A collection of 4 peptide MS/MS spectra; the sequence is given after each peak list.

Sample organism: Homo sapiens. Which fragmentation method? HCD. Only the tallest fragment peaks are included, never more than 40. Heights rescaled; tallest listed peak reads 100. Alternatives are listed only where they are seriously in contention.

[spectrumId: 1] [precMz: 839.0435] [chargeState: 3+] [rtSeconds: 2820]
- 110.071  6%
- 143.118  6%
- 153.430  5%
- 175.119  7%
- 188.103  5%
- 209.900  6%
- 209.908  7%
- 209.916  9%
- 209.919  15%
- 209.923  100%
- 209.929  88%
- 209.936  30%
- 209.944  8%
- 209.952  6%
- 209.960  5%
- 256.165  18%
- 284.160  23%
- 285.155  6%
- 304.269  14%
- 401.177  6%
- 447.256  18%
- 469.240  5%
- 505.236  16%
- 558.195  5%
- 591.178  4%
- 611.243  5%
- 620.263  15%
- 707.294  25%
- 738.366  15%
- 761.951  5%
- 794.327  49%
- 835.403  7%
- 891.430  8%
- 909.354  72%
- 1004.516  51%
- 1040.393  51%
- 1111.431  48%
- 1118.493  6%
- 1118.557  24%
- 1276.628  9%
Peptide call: [+42.0106]-AGINADGHLINTGQAMDSSDNSER - 0.99
Mass error: +1.8 ppm; Taxon: Homo sapiens
Fragment matches:
110.07: imm. H
175.12: y1
256.17: a3
284.16: b3
285.16: int GIN
401.18: int NTGQ
469.24: b5
505.24: y4
611.24: y11-H2O++
620.26: y5
707.29: y6
738.37: b15++
794.33: y7
891.43: b9
909.35: y8
1004.52: b10
1040.39: y9
1111.43: y10
1118.56: b11
1276.63: b13

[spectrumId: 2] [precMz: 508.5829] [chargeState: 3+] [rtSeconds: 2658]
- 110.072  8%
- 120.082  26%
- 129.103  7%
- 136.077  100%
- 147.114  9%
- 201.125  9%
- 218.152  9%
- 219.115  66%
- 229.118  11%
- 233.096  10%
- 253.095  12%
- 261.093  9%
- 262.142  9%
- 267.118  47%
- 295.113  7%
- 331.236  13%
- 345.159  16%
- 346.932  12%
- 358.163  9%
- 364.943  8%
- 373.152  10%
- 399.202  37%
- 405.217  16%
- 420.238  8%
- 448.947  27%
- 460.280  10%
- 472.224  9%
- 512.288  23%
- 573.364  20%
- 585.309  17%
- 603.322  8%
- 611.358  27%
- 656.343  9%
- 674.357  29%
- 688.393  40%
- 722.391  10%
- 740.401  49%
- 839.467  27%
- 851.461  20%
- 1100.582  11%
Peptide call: YMEGGFVEVIHDK - 0.99
Mass error: +9.3 ppm; Taxon: Homo sapiens
Fragment matches:
110.07: imm. H
120.08: imm. F
129.10: y1-H2O
136.08: imm. Y
147.11: y1
201.13: int VE-CO
229.12: int VE
233.10: int ME-CO
253.10: int HD
261.09: int ME
262.14: y2
267.12: a2
295.11: b2
399.20: y3
420.24: y7++
512.29: y4
611.36: y5
722.39: y6-H2O
740.40: y6
839.47: y7
1100.58: y10

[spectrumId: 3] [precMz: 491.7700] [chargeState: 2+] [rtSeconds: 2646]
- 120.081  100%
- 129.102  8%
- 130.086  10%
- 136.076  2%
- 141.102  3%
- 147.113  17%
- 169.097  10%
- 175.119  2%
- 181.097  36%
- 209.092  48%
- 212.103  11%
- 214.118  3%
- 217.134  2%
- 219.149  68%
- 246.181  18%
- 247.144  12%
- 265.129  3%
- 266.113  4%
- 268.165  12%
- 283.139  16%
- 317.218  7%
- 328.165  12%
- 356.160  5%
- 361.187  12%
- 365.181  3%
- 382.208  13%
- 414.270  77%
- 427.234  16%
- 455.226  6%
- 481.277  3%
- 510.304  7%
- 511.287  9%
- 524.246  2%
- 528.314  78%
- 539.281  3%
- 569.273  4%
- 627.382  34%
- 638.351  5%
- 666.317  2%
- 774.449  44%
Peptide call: [-17.0265]-QPFVNPAVK - 0.99
Mass error: -3.0 ppm; Taxon: Homo sapiens
Fragment matches:
120.08: imm. F
129.10: y1-H2O
130.09: y1-NH3
141.10: int PA-CO
147.11: y1
169.10: int PA
181.10: a2
209.09: b2
212.10: int NP
214.12: int VN
219.15: int FV-CO
246.18: y2
247.14: int FV
268.17: int PAV
283.14: int NPA
317.22: y3
328.17: a3
356.16: b3
361.19: int FVN
382.21: int VNPA
414.27: y4
427.23: a4
455.23: b4
511.29: y5-NH3
528.31: y5
569.27: b5
627.38: y6
666.32: b6
774.45: y7

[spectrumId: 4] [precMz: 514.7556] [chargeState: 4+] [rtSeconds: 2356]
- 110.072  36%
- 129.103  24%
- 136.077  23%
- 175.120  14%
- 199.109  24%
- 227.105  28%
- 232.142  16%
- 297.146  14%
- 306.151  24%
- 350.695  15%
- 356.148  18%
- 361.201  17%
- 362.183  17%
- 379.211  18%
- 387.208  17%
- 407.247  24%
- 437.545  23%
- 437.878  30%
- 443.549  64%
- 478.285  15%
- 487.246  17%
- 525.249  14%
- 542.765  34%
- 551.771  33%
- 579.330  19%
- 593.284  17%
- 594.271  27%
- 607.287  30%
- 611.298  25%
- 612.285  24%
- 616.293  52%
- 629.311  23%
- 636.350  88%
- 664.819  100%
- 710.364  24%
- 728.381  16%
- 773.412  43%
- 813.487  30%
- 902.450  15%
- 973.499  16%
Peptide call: QLHYSVPEEAEHGTFVGR - 0.99
Mass error: +6.0 ppm; Taxon: Homo sapiens
Fragment matches:
110.07: imm. H
136.08: imm. Y
175.12: y1
199.11: int PE-CO
227.11: int PE
232.14: y2
306.15: b5-H2O++
356.15: int PEE
361.20: b3-H2O
362.18: b3-NH3
379.21: b3
387.21: y7++
443.55: y12+++
478.29: y4
487.25: y9++
525.25: b4-NH3
542.77: y10-H2O++
551.77: y10++
579.33: y5
607.29: y11-H2O++
611.30: b5-H2O
612.29: b5-NH3
616.29: y11++
629.31: b5
636.35: y6
664.82: y12++
710.36: b6-H2O
728.38: b6
773.41: y7
902.45: y8
973.50: y9